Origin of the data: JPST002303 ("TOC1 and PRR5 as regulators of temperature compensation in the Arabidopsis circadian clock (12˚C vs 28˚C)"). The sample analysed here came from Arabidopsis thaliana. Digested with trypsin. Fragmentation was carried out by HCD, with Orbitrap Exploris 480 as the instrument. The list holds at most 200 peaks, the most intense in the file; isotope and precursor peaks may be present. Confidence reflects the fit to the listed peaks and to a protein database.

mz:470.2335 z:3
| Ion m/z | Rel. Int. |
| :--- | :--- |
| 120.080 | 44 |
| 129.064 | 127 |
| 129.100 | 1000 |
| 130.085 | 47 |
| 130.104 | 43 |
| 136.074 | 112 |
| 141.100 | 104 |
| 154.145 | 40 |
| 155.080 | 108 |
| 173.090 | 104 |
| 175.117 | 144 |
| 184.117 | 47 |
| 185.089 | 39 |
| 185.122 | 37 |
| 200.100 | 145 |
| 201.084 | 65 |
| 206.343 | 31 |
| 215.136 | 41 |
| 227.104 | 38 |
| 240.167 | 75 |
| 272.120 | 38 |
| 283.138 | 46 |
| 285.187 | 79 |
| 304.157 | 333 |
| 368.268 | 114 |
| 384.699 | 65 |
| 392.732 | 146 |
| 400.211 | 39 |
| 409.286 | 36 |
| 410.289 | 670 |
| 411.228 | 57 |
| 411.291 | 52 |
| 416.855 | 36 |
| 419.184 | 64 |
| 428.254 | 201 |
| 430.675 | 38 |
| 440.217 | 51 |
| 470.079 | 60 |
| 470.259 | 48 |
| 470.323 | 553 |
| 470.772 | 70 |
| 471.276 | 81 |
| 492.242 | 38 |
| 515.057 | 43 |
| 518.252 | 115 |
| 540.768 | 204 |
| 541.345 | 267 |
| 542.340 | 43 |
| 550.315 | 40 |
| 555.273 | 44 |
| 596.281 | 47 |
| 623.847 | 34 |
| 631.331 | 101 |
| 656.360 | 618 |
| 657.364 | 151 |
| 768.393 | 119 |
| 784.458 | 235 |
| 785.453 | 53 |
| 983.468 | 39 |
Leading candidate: GAAEPSQHLVDER (firm, 99%)
Modifications: none; Error: +3.1 ppm; Explained intensity: 22%; Backbone bonds with an ion: 10 of 12; Precursor neutral mass: 1407.679 Da
Fragment assignments:
ion	m/z
b2	129.064
y1	175.117
b3	200.100
int(AAE)	272.120
y2	304.157
y6²⁺	384.699
y3	419.184
y7-NH3²⁺	440.217
y8²⁺	492.242
y4	518.252
y9²⁺	540.768
y10-H2O²⁺	596.281
y5	631.331
y6	768.393
y8	983.468